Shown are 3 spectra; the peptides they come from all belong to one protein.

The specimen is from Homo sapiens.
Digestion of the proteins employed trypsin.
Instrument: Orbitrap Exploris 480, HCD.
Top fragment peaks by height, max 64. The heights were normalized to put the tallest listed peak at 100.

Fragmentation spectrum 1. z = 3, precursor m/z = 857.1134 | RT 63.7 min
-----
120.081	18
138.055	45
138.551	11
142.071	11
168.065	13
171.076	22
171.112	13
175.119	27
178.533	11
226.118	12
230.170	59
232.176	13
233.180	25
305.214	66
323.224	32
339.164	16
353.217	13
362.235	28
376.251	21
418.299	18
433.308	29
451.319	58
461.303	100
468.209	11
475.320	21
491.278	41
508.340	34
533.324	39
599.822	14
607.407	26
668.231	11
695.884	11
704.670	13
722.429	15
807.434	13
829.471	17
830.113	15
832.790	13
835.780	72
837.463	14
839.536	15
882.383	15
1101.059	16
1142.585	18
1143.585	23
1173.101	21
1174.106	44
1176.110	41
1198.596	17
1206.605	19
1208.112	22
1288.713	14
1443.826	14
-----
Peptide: [+304.2071]-ADM[+15.9949]EDLMSSK[+304.2071]DDVGK[+304.2071]
ID confidence: very strong, 98%
What each peak is: tag ion = 305.214 | b1 = 376.251 | y1-H2O = 433.308 | y1 = 451.319 | b2 = 491.278 | y2 = 508.340 | y3 = 607.407 | y4 = 722.429 | prec-CH4SO+++ = 835.780 | y5 = 837.463 | b5 = 882.383 | y8 = 1443.826

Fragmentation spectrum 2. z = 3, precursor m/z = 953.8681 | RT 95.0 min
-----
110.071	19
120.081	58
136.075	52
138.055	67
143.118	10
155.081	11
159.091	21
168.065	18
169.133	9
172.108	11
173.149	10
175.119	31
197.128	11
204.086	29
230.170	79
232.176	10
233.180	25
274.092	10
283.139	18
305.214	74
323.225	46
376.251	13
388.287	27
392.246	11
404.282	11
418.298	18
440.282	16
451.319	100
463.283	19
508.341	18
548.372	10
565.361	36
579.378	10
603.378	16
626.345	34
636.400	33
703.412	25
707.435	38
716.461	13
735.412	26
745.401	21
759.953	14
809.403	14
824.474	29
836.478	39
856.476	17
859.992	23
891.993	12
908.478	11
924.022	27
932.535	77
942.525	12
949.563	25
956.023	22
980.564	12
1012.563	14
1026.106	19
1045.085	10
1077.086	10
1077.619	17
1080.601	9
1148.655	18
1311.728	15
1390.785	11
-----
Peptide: [+304.2071]-M[+15.9949]EIDLK[+304.2071]DLEAQIEAANK[+304.2071]
ID confidence: very strong, 99%
What each peak is: tag ion = 305.214 | y1 = 451.319 | y2 = 565.361 | y3 = 636.400 | y4 = 707.435 | b7++ = 735.412 | b4-CH4SO = 745.401 | b4 = 809.403 | y5 = 836.478 | b9++ = 856.476 | b10++ = 891.993 | y6-NH3 = 932.535 | y6 = 949.563 | b11++ = 956.023 | b12++ = 1012.563 | y13++ = 1026.106 | b13++ = 1077.086 | y7 = 1077.619 | y8 = 1148.655 | y10 = 1390.785

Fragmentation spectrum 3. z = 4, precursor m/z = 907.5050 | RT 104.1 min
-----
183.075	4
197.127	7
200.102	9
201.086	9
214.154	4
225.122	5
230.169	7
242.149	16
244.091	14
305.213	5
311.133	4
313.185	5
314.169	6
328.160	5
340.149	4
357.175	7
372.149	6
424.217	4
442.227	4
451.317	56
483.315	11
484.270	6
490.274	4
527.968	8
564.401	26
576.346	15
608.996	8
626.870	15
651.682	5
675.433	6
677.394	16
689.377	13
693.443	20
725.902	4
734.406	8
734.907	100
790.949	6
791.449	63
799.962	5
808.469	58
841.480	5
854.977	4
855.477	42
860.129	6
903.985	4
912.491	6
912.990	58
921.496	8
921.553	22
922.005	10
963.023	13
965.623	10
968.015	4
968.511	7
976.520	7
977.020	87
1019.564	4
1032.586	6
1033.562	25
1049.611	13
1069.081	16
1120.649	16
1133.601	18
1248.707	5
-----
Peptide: [+304.2071]-K[+304.2071]LDGETTDLQDQIAELQAQIDELK[+304.2071]
ID confidence: very strong, 99%
What each peak is: internal AE-H2O = 183.075 | internal QA = 200.102 | internal AE = 201.086 | internal LQ-CO = 214.154 | internal LQ = 242.149 | internal QD = 244.091 | tag ion = 305.213 | internal QIA = 313.185 | internal IAE = 314.169 | internal QAQ = 328.160 | internal DLQ = 357.175 | internal QDQ = 372.149 | internal QIAE = 442.227 | y1 = 451.317 | b3++ = 483.315 | y2 = 564.401 | b5++ = 576.346 | b6++ = 626.870 | y3-H2O = 675.433 | b7++ = 677.394 | y3 = 693.443 | b8-H2O++ = 725.902 | b8++ = 734.907 | b9++ = 791.449 | y4 = 808.469 | b10++ = 855.477 | b11-H2O++ = 903.985 | b11++ = 912.990 | y5 = 921.553 | b3 = 965.623 | b12-H2O++ = 968.015 | b12-NH3++ = 968.511 | b12++ = 977.020 | y6-NH3 = 1032.586 | b13++ = 1033.562 | y6 = 1049.611 | b14++ = 1069.081 | y7 = 1120.649 | b15++ = 1133.601 | y8 = 1248.707

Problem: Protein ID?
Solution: Myosin-10 (MYH10, P35580).